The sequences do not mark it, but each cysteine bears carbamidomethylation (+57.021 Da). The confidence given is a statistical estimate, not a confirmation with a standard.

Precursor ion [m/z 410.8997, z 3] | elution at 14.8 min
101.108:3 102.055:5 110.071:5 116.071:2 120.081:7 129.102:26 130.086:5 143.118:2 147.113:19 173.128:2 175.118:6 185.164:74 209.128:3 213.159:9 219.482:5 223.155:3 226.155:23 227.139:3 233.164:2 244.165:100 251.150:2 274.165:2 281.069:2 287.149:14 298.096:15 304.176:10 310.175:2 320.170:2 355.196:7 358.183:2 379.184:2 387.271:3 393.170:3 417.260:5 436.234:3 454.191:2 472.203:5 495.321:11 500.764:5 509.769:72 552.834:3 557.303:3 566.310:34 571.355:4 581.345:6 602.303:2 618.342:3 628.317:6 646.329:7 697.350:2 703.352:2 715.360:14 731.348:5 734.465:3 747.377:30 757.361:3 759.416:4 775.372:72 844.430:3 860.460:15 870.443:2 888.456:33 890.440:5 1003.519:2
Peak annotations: 101.108 (K immonium) | 102.055 (E immonium) | 120.081 (F immonium) | 129.102 (y1-H2O) | 130.086 (y1-NH3) | 147.113 (y1) | 185.164 (a2) | 213.159 (b2) | 226.155 (y2-H2O) | 227.139 (y2-NH3) | 244.165 (y2) | 304.176 (int FR) | 355.196 (y3-H2O) | 358.183 (y7^2+) | 417.260 (int IFR) | 436.234 (y8^2+) | 472.203 (int PSGTE) | 500.764 (y9-H2O^2+) | 509.769 (y9^2+) | 557.303 (y10-H2O^2+) | 566.310 (y10^2+) | 697.350 (y7-H2O) | 715.360 (y7)
Call: VIFRPSGTEPK
Probability correct: 99%
Also possible: none found
Modifications: none; Calculated mass: 1229.6768 Da; Matched intensity: 59%; Bonds covered: 6 of 10; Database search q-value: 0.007; Order not shown by the fragments: P5-E9

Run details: Conditions of this sample: organism: Homo sapiens; material: ancient dental calculus; protein fraction: insoluble (GuHCl). The peptides come from proteins digested with trypsin.